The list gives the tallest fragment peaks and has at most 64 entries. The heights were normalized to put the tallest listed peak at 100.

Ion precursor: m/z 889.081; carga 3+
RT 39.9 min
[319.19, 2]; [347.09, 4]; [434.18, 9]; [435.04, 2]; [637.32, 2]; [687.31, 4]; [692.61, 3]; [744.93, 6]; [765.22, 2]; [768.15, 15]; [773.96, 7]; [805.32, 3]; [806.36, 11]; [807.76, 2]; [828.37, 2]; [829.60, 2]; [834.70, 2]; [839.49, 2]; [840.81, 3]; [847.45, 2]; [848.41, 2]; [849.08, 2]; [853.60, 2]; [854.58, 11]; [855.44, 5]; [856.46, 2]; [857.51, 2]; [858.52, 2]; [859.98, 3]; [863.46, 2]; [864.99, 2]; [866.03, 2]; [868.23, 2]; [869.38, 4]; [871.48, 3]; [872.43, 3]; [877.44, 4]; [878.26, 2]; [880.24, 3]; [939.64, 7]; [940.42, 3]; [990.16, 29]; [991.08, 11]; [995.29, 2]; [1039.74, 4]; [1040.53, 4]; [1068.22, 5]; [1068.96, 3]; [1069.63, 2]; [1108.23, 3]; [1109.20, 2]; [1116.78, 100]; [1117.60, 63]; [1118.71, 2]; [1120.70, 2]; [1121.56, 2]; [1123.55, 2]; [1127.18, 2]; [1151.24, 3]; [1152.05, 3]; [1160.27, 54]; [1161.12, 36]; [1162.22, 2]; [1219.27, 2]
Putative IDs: {"C[Carbamidomethyl]WSPGVTVAPEMC[Carbamidomethyl]PIRATEDFNK": 0.90}
Theoretical neutral mass: 2664.2135 Da | Intensity explained: 53% | Bonds covered: 7 of 22 | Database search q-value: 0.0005 | Protein: Fibrillin-1 (FBN1, P35555) | Protein positions: 365-387 | Protein's organism: Homo sapiens | Observed mass: 2664.221 Da | Residues whose order the peaks leave open: C1-W2, V8-A9, P10-K23
Labelled peaks:
854.58,y14²⁺
939.64,y16²⁺
990.16,y17²⁺
1039.74,y18²⁺
1068.22,y19²⁺
1116.78,y20²⁺
1160.27,y21²⁺
347.09,b2
434.18,b3
687.31,b6
869.38,b8-H2O
319.19,a2
768.15,y21-H2O³⁺ or y21-NH3³⁺
806.36,y7-H2O or y13²⁺
435.04,b3 13C

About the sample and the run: Source organism: Homo sapiens. The sample: material: epiretinal membrane; clinical group: idiopathic epiretinal membrane. Proteins were cut into peptides with trypsin. The instrument in this experiment was Orbitrap Fusion; ions were fragmented by CID. Fragments were measured at unit resolution, so match them within 0.5 m/z.